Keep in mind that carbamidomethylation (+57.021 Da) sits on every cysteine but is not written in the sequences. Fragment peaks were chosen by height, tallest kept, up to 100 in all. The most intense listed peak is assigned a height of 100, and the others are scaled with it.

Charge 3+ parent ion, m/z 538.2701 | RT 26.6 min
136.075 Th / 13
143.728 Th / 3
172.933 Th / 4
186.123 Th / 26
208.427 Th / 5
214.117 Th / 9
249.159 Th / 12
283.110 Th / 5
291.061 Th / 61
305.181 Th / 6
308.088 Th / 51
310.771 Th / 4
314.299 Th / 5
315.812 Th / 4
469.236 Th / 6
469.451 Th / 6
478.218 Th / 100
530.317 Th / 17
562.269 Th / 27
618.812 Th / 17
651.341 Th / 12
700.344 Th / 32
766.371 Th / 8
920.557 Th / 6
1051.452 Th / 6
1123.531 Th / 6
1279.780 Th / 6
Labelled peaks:
136.075,Y immonium
186.123,a2
214.117,b2
305.181,y3
469.236,y8²⁺
562.269,y10²⁺
618.812,y11²⁺
700.344,y12²⁺
1123.531,y10
Match: NVYLGEYTRPDGTK
Confidence: 0.90
Not ruled out: none
Elemental formula: C71H109N19O24
Calculated monoisotopic mass: 1611.7893 Da
Error: -0.5 ppm
Cleavages seen: 5 of 13
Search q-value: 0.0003
Precursor neutral mass: 1611.788 Da
Residues whose order the peaks leave open: N1-V2, G5-E6, Y7-D11, G12-K14

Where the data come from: For digestion, trypsin was used. Mass spectrometer Orbitrap Fusion Lumos, fragmentation HCD.